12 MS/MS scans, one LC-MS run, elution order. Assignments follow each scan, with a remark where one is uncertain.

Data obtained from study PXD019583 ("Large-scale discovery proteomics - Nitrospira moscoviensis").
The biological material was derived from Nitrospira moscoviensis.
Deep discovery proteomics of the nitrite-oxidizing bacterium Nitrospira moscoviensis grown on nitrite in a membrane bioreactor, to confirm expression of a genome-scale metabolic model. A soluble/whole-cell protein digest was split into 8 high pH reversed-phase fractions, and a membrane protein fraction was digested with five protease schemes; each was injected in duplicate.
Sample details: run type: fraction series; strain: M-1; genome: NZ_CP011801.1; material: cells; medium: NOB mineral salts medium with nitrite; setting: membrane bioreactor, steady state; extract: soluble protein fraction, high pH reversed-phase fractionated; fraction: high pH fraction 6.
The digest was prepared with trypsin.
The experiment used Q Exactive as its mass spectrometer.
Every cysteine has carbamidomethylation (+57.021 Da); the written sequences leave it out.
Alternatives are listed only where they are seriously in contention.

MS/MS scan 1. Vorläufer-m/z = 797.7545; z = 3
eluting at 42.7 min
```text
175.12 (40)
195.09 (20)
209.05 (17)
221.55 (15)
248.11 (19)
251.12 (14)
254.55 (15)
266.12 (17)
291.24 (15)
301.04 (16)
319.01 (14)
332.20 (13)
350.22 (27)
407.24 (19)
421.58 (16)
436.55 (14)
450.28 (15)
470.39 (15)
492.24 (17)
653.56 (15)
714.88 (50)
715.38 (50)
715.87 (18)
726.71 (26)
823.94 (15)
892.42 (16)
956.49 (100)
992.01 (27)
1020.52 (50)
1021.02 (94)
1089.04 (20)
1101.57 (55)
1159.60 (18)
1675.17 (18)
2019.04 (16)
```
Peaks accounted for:
y1: 175.12
y15^2: 714.88
y20^2: 956.49
y21^2: 992.01
y22^2: 1020.52
y23^2: 1089.04
b3: 350.22
b4: 407.24
b3-H2O: 332.20
HGA internal: 266.12
y15^2 iso1: 715.38
y22^2 iso1: 1021.02
Putative IDs:
1. VLHGAPIASDSRGEAAAAPGSLSVR picked at isotope +2 (prob. 90%)

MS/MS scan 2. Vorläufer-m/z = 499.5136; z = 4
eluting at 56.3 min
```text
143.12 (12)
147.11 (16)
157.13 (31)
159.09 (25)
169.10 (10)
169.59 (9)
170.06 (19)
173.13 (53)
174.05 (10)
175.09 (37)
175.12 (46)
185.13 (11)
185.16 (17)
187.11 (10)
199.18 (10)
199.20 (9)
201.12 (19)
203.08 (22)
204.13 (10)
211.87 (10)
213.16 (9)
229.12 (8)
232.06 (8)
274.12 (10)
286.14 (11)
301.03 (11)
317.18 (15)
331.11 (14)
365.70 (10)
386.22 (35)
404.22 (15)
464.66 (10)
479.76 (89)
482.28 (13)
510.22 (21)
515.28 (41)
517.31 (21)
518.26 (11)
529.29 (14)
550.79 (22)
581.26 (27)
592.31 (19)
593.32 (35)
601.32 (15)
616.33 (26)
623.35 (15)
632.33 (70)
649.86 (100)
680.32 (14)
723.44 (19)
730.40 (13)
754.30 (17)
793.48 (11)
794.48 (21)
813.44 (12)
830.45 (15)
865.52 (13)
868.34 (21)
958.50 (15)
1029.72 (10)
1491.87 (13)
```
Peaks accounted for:
y1: 147.11
y4: 510.22
y5: 581.26
y6: 680.32
b2: 185.13
b7: 730.40
b7^2: 365.70
b9: 958.50
b9^2: 479.76
b10^2: 515.28
b11^2: 550.79
b12^2: 601.32
y3-CH4SO: 317.18
y6-CH4SO: 616.33
b12-H2O^2: 592.31
a2: 157.13
Putative IDs:
1. ALLHHSALDAATIVAESM(ox)K picked at isotope +1 (prob. 99%)

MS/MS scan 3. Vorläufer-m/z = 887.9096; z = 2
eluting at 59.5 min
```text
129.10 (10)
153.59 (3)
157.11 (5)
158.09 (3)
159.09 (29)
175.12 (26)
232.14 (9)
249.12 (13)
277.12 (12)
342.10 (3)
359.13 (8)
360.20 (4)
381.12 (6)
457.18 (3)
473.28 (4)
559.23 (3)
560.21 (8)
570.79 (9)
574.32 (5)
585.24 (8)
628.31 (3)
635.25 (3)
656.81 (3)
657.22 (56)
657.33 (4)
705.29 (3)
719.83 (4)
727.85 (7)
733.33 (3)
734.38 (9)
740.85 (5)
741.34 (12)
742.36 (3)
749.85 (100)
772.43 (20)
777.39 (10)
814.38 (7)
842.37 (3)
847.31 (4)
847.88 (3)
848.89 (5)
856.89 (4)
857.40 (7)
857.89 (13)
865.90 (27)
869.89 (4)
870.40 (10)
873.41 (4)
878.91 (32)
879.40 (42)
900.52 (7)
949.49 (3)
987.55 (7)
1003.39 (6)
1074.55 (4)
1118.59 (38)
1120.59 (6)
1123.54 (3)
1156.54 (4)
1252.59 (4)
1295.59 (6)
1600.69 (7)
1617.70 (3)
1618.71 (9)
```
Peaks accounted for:
y1: 175.12
y2: 232.14
y3: 360.20
y4: 473.28
y5: 574.32
y7: 772.43
y8: 900.52
y9: 987.55
y10: 1118.59
y11^2: 628.31
y12^2: 656.81
y13^2: 749.85
y14^2: 814.38
b2: 277.12
b5: 657.22
b8: 1003.39
b14: 1600.69
y1-H2O: 157.11
y1-NH3: 158.09
y12-NH3: 1295.59
y13-H2O^2: 740.85
y13-NH3^2: 741.34
a2: 249.12
precursor-H2O^2: 878.91
precursor-NH3^2: 879.40
WGD(na) internal: 381.12
imm W: 159.09
Putative IDs:
1. FEWGDMSKPTTLQGR plus a sodium ion in place of a proton (+21.982 Da), site not determined (prob. 90%)

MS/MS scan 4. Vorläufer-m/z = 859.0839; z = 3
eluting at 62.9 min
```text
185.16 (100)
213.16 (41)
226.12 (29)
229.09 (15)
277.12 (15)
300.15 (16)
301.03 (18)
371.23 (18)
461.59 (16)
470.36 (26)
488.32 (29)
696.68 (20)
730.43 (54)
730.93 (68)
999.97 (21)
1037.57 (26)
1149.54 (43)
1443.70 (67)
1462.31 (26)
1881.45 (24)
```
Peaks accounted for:
y4: 488.32
y9: 1037.57
y13: 1443.70
b2: 213.16
a2: 185.16
GEI internal: 300.15
Putative IDs:
1. IVGEIM(ox)GNYHPHGDSAIYDTLVR picked at isotope +2 (prob. 55%)

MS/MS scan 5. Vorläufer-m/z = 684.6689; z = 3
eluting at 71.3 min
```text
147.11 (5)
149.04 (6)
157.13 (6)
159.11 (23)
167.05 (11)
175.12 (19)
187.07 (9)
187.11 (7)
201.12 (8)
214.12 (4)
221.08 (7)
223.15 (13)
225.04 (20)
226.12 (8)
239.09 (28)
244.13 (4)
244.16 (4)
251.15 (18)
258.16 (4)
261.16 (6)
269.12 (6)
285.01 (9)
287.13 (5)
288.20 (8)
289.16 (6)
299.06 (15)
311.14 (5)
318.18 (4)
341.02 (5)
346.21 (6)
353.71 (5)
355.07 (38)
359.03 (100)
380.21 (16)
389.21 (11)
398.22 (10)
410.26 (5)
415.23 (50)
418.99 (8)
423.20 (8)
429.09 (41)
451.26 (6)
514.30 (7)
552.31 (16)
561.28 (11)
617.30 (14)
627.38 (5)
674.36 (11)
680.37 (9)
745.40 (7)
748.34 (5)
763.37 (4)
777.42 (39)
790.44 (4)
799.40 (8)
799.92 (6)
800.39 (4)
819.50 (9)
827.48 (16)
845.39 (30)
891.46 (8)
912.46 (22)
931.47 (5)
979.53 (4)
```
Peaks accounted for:
y1: 175.12
y2: 288.20
y3: 451.26
y4: 552.31
y5: 680.37
y6: 777.42
y6^2: 389.21
y7: 891.46
b2: 251.15
b3: 398.22
b4: 561.28
b5: 674.36
b6: 745.40
b8: 931.47
b3-H2O: 380.21
a2: 223.15
Putative IDs:
1. HLFYLAGENDNPQTYLR picked at isotope +1 (prob. 98%)

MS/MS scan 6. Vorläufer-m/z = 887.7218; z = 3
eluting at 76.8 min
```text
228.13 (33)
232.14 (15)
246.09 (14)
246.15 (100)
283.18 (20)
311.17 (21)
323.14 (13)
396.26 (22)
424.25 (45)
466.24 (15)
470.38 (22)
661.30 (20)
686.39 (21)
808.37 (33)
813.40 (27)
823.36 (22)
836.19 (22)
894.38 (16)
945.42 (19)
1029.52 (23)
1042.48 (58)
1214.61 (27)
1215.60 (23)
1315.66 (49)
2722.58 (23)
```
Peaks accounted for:
y2: 246.15
y5: 661.30
y6: 808.37
y7: 945.42
y8: 1042.48
Putative IDs:
1. MTSDLHELEAQM(ox)SQPHFWNDAR picked at isotope +2 (prob. 30%)
2. M(ox)TSDLHELEAQMSQPHFWNDAR picked at isotope +2 (prob. 20%)
The fragments leave the site open.

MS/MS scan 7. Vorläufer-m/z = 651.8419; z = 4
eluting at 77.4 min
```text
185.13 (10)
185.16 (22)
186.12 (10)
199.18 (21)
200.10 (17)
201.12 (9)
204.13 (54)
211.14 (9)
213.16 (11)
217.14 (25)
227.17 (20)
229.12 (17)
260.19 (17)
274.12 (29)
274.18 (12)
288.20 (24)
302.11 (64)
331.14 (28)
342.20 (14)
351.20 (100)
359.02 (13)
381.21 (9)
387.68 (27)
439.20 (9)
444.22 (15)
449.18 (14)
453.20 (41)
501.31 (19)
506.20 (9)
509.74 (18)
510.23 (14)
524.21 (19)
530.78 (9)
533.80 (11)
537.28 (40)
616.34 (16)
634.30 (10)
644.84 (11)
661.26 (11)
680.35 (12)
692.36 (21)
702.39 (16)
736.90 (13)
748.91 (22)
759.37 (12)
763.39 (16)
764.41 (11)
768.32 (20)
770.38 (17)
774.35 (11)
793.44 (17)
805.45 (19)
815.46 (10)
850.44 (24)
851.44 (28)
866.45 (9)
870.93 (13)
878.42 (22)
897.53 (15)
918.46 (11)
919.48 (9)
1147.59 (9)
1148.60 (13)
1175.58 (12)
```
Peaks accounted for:
y2: 260.19
y9^2: 530.78
y10: 1175.58
y11^2: 644.84
y12^2: 680.35
y13^2: 736.90
y14^2: 793.44
b4: 439.20
b7: 768.32
b8^2: 453.20
b9^2: 509.74
b14-H2O^2: 763.39
a2: 217.14
Putative IDs:
1. LMHGEEAHLLLALDDEERASLLK picked at isotope +1 (prob. 90%)

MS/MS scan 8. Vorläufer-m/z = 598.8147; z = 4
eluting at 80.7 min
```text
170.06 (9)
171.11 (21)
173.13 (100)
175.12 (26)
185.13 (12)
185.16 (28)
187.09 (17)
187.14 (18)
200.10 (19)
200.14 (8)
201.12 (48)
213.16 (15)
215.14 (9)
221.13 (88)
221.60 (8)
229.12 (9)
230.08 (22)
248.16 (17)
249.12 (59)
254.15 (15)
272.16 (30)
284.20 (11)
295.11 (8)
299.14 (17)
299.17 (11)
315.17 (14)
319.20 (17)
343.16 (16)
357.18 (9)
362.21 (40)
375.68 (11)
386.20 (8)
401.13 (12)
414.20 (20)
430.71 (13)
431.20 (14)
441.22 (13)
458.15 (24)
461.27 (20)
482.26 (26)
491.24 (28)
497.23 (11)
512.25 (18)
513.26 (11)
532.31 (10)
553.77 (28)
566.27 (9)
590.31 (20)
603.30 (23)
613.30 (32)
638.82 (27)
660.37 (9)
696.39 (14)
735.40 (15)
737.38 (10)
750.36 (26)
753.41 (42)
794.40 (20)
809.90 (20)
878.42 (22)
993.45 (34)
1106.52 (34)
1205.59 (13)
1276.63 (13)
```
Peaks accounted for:
y1: 175.12
y3: 441.22
y4: 512.25
y5: 613.30
y6: 750.36
y6^2: 375.68
y7: 878.42
y8: 993.45
y8^2: 497.23
y9: 1106.52
y9^2: 553.77
y10: 1205.59
y10^2: 603.30
y11: 1276.63
y11^2: 638.82
y15^2: 809.90
b2: 249.12
b3: 362.21
b4: 461.27
b5: 532.31
b6: 660.37
y7-H2O^2: 430.71
y7-NH3^2: 431.20
a2: 221.13
VA internal: 171.11
LA internal: 185.13
LV-CO internal: 185.16
AQ internal: 200.10
DL-CO internal: 201.12
LV internal: 213.16
DL internal: 229.12
GGD internal: 230.08
LVA internal: 284.20
VAQ internal: 299.17
IGGD internal: 343.16
IDQ internal: 357.18
Putative IDs:
1. TFLVAQIGGDLAVIDQHTAHER picked at isotope +1 (prob. 99%)

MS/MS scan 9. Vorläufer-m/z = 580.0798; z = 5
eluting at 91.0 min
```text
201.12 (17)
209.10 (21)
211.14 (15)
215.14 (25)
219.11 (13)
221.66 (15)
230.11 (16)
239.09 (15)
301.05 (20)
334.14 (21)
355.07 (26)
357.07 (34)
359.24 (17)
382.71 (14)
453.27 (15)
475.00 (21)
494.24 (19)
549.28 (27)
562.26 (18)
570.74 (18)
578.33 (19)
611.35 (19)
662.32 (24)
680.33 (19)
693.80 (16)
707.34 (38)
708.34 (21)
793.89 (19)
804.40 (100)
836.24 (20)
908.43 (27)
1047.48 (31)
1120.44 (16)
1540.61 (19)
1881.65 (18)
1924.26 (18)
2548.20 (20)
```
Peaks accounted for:
y5: 549.28
y7: 707.34
y8: 804.40
b5: 494.24
b7: 680.33
b9: 908.43
b7-H2O: 662.32
DAF internal: 334.14
Putative IDs:
1. GADHISVVEYSGSETLDAFIPSAGGPYR picked at isotope +1 (prob. 60%)

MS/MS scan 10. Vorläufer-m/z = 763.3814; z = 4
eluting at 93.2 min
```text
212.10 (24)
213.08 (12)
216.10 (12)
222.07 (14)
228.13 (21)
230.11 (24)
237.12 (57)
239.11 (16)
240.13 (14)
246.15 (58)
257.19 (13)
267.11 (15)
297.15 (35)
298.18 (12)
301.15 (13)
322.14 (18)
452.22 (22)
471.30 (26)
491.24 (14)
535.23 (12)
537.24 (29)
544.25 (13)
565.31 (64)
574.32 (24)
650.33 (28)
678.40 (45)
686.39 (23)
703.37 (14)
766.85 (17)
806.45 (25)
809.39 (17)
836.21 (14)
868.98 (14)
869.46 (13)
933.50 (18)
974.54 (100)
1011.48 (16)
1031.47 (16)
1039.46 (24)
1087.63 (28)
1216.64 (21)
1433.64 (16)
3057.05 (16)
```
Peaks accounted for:
y3: 452.22
y4: 565.31
y5: 678.40
y6: 806.45
y8: 974.54
y9: 1087.63
y15^2: 868.98
b3: 322.14
PAQ internal: 297.15
Putative IDs:
1. TGYSTDEDTLTQLAAQHELPAQILNYR picked at isotope +2 (prob. 70%)
2. TGYSTDEDTLTQ(deam)LAAQHELPAQILNYR picked at isotope +1 (prob. 10%)
3. TGYSTDEDTLTQLAAQ(deam)HELPAQILNYR picked at isotope +1 (prob. 10%)
The extra dalton could be deamidation or an isotope peak.

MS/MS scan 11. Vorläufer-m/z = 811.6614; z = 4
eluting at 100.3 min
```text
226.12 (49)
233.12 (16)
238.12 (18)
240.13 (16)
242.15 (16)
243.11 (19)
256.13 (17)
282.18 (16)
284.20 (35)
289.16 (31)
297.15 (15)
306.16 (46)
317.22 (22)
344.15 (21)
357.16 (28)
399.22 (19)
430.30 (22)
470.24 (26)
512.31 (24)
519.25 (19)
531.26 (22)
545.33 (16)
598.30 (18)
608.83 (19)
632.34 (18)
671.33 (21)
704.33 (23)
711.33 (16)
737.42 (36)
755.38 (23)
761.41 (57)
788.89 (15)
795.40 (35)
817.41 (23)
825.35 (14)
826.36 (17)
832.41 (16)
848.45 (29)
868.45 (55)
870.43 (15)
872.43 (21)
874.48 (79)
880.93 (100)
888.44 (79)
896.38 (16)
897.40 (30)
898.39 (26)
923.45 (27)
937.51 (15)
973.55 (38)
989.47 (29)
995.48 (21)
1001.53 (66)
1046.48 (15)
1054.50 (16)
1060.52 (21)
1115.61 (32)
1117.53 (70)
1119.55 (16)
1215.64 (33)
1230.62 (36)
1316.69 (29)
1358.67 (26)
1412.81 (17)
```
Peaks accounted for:
y2: 289.16
y4: 519.25
y5: 632.34
y6: 795.40
y7: 923.45
y8: 1060.52
y9: 1117.53
y10: 1230.62
y11: 1358.67
y13^2: 788.89
y14^2: 832.41
y15^2: 880.93
b3: 284.20
b5: 512.31
b7: 737.42
b8: 868.45
y11-NH3^2: 671.33
y15-NH3^2: 872.43
PSA-H2O internal: 238.12
PSA internal: 256.13
PQM internal: 357.16
GLLD internal: 399.22
PQMI internal: 470.24
PSAFQ internal: 531.26
PQMIQ internal: 598.30
Putative IDs:
1. LGLLDPQMIQGVSEPSAFQIGHQYLTENR picked at isotope +2 (prob. 98%)

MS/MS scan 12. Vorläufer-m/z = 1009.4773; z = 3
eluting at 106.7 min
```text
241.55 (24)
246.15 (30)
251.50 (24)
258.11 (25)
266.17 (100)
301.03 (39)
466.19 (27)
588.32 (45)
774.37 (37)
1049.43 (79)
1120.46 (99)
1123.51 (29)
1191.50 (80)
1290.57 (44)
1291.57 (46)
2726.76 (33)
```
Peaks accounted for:
y2: 246.15
y5: 588.32
y7: 774.37
y9: 1049.43
y10: 1120.46
y11: 1191.50
y12: 1290.57
b12-NH3: 1291.57
EQ internal: 258.11
Putative IDs:
1. VM(ox)DSSGMTLEQIVDVIVAACDADQDVAR picked at isotope +2 (prob. 45%)
2. VMDSSGM(ox)TLEQIVDVIVAACDADQDVAR picked at isotope +2 (prob. 45%)
The fragments leave the site open.